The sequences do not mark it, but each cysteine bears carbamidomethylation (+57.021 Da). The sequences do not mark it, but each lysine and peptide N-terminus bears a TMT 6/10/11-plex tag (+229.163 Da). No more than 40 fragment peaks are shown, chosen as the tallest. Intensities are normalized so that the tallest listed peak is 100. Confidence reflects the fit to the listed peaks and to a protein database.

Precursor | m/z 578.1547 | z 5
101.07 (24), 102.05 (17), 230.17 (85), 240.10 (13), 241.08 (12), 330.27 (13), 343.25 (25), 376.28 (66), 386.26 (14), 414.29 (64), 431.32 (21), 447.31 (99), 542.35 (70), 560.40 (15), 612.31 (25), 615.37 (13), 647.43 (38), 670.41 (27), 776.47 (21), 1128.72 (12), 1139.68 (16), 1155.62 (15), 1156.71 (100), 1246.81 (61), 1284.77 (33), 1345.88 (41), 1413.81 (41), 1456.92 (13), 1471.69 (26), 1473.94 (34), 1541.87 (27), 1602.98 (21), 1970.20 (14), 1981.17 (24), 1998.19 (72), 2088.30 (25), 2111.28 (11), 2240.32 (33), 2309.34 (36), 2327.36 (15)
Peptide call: LAQQEKQEQVKIESLAK
Confidence: near certain
Elemental formula: C117[13C]16H228N28[15N]4O37
Theoretical neutral mass: 2885.7361 Da
Error: +0.3 ppm
Matched intensity: 90%
From protein: MICOS complex subunit MIC60 (IMMT, Q16891)
Residues whose order the peaks leave open: none
Explained peaks: immonium Q (101.07), immonium E (102.05), intact tag (230.17), b1 (343.25), y1 (376.28), b2 (414.29), y2 (447.31), b3 (542.35), y3 (560.40), internal QEK (615.37), y4 (647.43), b4 (670.41), y5 (776.47), a6 (1128.72), b6-NH3 (1139.68), b6 (1156.71), y7 (1246.81), b7 (1284.77), y8 (1345.88), b8 (1413.81), y9-NH3 (1456.92), y9 (1473.94), b9 (1541.87), y10 (1602.98), a11 (1970.20), b11-NH3 (1981.17), b11 (1998.19), y12 (2088.30), b12 (2111.28), b13 (2240.32), b14-H2O (2309.34), b14 (2327.36)

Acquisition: Sample from Homo sapiens. Experimental condition: material: esophageal biopsy; multiplexed: Barrett's esophagus, paired adjacent normal and non-Barrett's control biopsies. The protease here was trypsin. Data were collected on Q Exactive HF-X. Fragment peaks have been charge-reduced to 1+ wherever their charge could be determined.